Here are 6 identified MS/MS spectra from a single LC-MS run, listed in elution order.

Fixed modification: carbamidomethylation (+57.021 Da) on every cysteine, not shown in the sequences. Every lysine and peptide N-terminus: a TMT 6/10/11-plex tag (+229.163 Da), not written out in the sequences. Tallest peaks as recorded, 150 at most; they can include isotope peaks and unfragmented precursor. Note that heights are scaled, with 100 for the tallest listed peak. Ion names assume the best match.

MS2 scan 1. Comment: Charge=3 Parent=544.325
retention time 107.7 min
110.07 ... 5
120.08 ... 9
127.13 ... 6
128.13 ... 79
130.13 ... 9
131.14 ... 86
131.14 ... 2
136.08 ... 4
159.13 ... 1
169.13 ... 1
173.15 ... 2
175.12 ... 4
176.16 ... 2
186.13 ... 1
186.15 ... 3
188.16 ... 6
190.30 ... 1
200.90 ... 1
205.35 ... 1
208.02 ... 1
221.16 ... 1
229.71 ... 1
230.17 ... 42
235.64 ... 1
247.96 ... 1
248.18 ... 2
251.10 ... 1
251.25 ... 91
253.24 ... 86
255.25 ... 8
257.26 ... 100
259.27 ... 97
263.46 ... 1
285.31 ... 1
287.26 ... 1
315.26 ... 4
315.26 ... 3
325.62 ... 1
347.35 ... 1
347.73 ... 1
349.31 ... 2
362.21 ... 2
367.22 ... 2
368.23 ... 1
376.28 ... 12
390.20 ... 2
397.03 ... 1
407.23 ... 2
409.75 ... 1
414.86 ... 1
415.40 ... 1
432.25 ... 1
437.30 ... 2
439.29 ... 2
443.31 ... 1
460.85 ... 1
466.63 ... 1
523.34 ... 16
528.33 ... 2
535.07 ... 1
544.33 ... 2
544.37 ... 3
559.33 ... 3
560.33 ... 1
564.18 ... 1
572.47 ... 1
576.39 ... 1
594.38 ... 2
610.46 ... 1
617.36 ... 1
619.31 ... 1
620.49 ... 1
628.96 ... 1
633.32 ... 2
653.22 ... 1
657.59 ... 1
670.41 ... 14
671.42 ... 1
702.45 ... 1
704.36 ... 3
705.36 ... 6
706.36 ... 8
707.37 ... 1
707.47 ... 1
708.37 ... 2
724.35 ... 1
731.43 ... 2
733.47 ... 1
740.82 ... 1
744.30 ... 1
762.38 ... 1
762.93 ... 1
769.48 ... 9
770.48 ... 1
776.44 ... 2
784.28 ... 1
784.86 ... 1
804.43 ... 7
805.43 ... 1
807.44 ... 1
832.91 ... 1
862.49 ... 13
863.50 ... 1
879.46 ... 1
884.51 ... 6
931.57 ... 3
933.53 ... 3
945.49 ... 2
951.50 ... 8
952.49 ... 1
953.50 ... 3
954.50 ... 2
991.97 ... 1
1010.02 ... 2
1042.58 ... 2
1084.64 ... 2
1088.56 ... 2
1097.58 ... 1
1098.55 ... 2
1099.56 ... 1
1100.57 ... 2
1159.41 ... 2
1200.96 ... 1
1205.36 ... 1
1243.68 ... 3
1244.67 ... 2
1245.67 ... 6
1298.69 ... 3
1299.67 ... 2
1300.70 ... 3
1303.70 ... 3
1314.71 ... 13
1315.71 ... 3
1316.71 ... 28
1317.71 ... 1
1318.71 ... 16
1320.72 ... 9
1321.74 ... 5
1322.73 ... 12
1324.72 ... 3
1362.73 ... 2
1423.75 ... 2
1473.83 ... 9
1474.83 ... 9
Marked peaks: 131.14 [tag reporter] | 128.13 [tag reporter] | 230.17 [whole tag] | 523.34 [y2] | 670.41 [y3] | 862.49 [b3] | 376.28 [y1] | 769.48 [y4] | 130.13 [tag reporter] | 120.08 [imm F] | 884.51 [y5] | 127.13 [tag reporter] | 390.20 [b1] | 544.33 [p 3+] | 131.14 [tag reporter] | 362.21 [a1] | 770.48 [y4 isotope] | 671.42 [y3 isotope] | 863.50 [b3 isotope]
Candidate sequences:
- CKDVFFK | 0.90
Mods: only the fixed ones

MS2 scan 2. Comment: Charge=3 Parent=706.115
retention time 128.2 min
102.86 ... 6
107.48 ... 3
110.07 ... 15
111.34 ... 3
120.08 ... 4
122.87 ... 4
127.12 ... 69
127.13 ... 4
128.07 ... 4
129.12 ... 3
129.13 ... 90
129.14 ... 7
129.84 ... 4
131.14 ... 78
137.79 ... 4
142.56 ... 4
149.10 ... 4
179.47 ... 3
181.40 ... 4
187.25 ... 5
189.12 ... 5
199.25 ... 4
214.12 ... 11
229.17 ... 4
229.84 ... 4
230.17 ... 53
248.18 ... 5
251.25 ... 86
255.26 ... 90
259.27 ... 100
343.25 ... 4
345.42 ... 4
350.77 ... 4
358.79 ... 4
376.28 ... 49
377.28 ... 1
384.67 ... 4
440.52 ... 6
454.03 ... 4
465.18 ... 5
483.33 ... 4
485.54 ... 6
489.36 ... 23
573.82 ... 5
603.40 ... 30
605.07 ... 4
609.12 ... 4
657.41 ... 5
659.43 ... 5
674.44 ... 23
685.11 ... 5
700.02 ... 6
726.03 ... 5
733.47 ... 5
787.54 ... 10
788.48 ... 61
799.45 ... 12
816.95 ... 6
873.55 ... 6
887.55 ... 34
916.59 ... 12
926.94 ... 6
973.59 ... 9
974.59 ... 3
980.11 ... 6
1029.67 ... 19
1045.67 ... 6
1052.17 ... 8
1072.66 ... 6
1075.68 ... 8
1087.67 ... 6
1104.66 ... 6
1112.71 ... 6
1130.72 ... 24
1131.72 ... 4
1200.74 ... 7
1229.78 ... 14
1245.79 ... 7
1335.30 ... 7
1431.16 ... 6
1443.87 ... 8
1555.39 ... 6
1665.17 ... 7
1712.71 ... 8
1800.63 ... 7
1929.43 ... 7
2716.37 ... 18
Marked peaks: 129.13 [tag reporter] | 131.14 [tag reporter] | 127.12 [tag reporter] | 788.48 [y5] | 230.17 [whole tag] | 376.28 [y1] | 887.55 [y6] | 603.40 [y3] | 1130.72 [b6] | 489.36 [y2] | 674.44 [y4] | 1029.67 [b5] | 1229.78 [b7] | 916.59 [b4] | 787.54 [b3] | 129.14 [tag reporter] | 1087.67 [y8] | 1112.71 [b6-H2O] | 657.41 [y4-NH3] | 1131.72 [b6 isotope] | 343.25 [b1] | 127.13 [tag reporter] | 377.28 [y1 isotope]
Candidate sequences:
- LKSELTVVNANIK | 0.99
Mods: only the fixed ones

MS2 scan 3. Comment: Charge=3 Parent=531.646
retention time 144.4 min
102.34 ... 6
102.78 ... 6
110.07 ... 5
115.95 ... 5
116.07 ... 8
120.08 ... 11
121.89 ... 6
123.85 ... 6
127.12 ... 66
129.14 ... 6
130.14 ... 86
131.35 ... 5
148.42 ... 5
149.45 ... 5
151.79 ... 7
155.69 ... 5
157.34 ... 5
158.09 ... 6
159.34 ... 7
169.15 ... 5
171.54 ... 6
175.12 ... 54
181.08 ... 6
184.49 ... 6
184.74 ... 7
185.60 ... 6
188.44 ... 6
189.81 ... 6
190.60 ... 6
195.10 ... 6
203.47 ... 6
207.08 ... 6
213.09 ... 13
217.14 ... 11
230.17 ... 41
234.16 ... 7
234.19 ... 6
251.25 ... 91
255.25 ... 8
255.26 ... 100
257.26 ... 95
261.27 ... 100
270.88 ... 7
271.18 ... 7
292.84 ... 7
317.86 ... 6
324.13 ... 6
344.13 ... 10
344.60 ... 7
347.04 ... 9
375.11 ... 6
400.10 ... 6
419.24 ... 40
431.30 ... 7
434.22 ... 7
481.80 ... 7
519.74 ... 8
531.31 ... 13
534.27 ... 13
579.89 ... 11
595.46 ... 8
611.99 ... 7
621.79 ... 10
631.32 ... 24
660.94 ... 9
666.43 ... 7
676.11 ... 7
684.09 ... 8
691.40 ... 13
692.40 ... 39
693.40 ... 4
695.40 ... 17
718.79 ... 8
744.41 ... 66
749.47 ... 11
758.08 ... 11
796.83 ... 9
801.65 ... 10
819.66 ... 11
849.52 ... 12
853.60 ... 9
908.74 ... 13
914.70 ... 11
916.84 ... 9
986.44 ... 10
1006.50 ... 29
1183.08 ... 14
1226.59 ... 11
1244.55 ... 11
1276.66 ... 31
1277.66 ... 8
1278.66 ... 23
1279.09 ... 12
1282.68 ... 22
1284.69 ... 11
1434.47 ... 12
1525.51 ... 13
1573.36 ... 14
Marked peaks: 130.14 [tag reporter] | 127.12 [tag reporter] | 744.41 [y6] | 175.12 [y1] | 230.17 [whole tag] | 419.24 [y3] | 1006.50 [y8] | 631.32 [y5] | 534.27 [y4] | 849.52 [b3] | 120.08 [imm F] | 271.18 [y2-NH3] | 129.14 [tag reporter] | 158.09 [y1-NH3]
Candidate sequences:
- KFDIPDMLR | 0.99
Mods: only the fixed ones

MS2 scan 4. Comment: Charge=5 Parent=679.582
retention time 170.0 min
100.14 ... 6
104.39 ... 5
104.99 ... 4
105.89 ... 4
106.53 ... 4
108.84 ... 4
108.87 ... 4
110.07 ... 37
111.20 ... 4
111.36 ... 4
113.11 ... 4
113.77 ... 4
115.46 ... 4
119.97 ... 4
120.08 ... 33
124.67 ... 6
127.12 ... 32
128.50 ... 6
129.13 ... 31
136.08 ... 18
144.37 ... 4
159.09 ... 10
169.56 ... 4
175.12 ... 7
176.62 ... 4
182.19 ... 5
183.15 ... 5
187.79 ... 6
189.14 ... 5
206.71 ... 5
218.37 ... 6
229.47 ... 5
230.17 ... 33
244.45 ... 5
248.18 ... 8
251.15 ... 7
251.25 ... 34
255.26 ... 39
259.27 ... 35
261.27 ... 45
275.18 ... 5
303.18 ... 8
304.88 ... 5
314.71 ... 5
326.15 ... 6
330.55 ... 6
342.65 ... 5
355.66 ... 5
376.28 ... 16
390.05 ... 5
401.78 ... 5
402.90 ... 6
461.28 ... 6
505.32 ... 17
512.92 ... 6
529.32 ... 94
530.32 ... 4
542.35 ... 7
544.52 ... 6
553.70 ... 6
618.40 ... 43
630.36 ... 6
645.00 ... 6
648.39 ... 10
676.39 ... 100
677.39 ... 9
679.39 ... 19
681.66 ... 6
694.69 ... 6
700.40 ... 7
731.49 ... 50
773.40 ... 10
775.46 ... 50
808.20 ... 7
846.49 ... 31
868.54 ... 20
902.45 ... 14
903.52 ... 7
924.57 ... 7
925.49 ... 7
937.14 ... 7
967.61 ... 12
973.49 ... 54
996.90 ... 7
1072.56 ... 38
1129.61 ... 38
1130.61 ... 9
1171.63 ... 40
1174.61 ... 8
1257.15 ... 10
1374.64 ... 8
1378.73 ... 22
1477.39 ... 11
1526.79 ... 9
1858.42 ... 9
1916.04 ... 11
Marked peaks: 676.39 [b4] | 529.32 [b3] | 775.46 [b5] | 1171.63 [b10] | 1129.61 [y8] | 230.17 [whole tag] | 120.08 [imm F] | 127.12 [tag reporter] | 129.13 [tag reporter] | 846.49 [b6] | 648.39 [a4] | 677.39 [b4 isotope] | 1130.61 [y8 isotope] | 303.18 [y2] | 903.52 [y6] | 175.12 [y1] | 461.28 [internal LVFT] | 326.15 [internal PGNG] | 530.32 [b3 isotope]
Candidate sequences:
- ALDFVAPGNGKFELVFTPEGGKEQR | 0.90
Mods: only the fixed ones

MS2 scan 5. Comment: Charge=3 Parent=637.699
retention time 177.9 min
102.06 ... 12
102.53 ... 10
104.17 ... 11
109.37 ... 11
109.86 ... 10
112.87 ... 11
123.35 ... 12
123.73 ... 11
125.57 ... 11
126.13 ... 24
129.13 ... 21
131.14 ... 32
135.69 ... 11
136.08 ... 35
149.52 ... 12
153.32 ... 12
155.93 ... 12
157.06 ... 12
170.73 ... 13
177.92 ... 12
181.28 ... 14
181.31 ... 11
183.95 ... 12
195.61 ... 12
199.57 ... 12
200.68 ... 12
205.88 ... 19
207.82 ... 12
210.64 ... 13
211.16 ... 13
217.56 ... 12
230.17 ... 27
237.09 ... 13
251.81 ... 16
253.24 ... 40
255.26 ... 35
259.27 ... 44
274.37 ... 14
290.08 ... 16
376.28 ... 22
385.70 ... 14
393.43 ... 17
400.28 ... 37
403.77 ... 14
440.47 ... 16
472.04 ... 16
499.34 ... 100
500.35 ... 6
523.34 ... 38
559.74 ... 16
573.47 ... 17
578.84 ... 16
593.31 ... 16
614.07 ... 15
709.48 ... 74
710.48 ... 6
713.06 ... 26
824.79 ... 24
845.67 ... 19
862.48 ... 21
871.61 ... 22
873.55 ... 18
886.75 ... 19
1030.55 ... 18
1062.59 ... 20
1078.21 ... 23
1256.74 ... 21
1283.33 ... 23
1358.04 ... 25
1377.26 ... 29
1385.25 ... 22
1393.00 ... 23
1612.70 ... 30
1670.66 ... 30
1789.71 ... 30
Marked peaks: 499.34 [b3] | 709.48 [b5] | 523.34 [y2] | 400.28 [b2] | 136.08 [imm Y] | 131.14 [tag reporter] | 230.17 [whole tag] | 126.13 [tag reporter] | 376.28 [y1] | 129.13 [tag reporter] | 862.48 [y5-NH3] | 102.06 [imm E] | 710.48 [b5 isotope] | 500.35 [b3 isotope]
Candidate sequences:
- GIVPLYCENIFK | 0.90
Mods: only the fixed ones

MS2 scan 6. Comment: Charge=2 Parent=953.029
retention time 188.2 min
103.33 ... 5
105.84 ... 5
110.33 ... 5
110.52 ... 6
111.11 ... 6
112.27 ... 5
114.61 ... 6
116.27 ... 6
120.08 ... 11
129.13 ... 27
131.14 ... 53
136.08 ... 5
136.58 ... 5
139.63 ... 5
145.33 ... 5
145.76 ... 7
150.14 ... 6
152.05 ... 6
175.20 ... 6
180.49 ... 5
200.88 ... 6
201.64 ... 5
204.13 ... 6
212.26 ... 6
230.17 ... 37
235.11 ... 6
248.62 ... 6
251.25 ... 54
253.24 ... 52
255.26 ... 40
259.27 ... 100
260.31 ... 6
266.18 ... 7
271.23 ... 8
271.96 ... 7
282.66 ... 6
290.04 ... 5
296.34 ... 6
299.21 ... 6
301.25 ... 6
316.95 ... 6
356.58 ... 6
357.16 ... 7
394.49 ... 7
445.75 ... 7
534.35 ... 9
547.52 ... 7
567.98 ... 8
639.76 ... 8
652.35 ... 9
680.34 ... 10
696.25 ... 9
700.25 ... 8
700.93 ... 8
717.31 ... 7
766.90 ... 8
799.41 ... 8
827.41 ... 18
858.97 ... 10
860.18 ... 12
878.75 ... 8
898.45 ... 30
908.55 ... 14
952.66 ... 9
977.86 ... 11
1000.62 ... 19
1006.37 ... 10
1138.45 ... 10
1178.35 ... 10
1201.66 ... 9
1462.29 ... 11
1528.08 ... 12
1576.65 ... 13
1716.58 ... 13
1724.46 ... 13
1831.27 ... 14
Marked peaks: 131.14 [tag reporter] | 230.17 [whole tag] | 898.45 [b6] | 129.13 [tag reporter] | 827.41 [b5] | 908.55 [y6] | 120.08 [imm F] | 680.34 [b4] | 652.35 [a4] | 534.35 [y3] | 136.08 [imm Y]
Candidate sequences:
- GTYEFAVNFITGK | 0.90
Mods: only the fixed ones

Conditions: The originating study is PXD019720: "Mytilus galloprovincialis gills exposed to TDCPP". This one is from Mytilus galloprovincialis. Conditions of this sample: run type: fraction series; material: gills; mixed conditions: control, solvent control (acetone) and TDCPP 10 µg/L at 7 and 28 days; extract: high pH reversed-phase peptide fraction; fraction: fraction 7. For digestion, trypsin was used. The mass spectrometer was LTQ Orbitrap Elite.